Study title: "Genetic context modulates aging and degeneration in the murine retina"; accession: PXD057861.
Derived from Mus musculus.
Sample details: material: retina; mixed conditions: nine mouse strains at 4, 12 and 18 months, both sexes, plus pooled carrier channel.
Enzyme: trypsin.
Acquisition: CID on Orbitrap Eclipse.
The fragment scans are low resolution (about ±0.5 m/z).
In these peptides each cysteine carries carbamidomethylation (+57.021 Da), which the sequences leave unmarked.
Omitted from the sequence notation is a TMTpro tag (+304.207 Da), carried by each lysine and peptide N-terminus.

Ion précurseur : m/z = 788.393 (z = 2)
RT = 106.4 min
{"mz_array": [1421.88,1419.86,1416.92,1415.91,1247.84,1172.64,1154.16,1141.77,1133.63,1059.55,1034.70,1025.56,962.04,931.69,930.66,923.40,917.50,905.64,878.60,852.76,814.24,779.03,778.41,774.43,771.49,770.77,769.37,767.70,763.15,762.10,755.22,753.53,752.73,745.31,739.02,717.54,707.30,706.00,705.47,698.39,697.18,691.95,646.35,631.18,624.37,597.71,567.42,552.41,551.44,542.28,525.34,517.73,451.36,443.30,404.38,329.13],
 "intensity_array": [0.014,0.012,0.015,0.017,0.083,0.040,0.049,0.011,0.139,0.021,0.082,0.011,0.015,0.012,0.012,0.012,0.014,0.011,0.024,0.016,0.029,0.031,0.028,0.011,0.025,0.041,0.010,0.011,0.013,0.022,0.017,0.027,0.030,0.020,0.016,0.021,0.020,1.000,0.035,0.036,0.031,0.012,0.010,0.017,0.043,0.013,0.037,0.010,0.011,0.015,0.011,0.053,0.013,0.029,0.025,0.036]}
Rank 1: VLNCNEVNYF - 99%
Modifications: only the fixed ones | Intensity explained: 21% | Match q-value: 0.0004 | Precursor neutral mass: 1574.771 Da
Fragment ions:
- 329.13: y(2)
- 443.30: y(3)
- 1059.55: y(8)
- 1172.64: y(9)
- 404.38: b(1)
- 517.73: b(2)
- 1034.70: b(6)
- 1133.63: b(7)
- 1247.84: b(8)